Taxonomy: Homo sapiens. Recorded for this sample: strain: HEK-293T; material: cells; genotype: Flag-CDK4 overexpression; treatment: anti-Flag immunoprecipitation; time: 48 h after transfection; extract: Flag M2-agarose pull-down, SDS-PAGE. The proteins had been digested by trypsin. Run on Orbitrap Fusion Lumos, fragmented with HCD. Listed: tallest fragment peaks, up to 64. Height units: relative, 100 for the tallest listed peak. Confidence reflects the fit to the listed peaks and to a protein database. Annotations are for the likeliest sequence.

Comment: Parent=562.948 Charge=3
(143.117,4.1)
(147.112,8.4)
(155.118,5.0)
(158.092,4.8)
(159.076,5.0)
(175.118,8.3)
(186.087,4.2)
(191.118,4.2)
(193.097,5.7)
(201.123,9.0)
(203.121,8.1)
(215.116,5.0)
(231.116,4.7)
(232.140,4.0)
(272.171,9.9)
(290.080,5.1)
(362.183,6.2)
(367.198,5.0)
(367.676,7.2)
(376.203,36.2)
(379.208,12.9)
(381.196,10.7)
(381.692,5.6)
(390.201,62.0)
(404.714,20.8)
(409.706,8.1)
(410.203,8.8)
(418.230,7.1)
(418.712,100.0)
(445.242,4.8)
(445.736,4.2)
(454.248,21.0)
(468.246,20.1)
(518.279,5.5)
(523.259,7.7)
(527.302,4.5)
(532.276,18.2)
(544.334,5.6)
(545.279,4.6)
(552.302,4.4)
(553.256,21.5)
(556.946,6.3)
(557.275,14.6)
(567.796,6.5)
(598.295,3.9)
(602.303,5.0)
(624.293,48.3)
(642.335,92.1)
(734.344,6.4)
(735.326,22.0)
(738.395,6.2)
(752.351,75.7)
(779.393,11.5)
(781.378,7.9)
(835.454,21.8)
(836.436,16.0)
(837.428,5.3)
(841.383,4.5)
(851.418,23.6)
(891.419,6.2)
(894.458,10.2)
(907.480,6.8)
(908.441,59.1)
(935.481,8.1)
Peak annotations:
* 175.12 = y1 +R
* 232.14 = y2 +G
* 379.21 = y3 +F
* 553.26 = y4 +C(pam)
* 624.29 = y5 +A
* 752.35 = y6 +Q
* 851.42 = y7 +V
* 908.44 = y8 +G
* 523.26 = y9++ +H
* 642.34 = b5
* 779.39 = b6 +H
* 390.20 = b6++
* 418.71 = b7++ +G
* 935.48 = b8 +V
* 468.25 = b8++
* 532.28 = b9++ +Q
* 567.80 = b10++ +A
* 158.09 = y1-NH3
* 215.12 = y2-NH3
* 362.18 = y3-NH3
* 735.33 = y6-NH3
* 891.42 = y8-NH3
* 381.20 = b6-H2O++
* 381.69 = b6-NH3++
* 409.71 = b7-H2O++
* 410.20 = b7-NH3++
* 556.95 = precursor-H2O+++
* 557.28 = precursor-NH3+++
Putative peptide: RLWADHGVQAC(pam)FGR
Confidence in the match: strong, 90%
Mods: propionamide on C11; Cleavages seen: 9 of 13; Organism: Homo sapiens; Observed mass: 1685.822 Da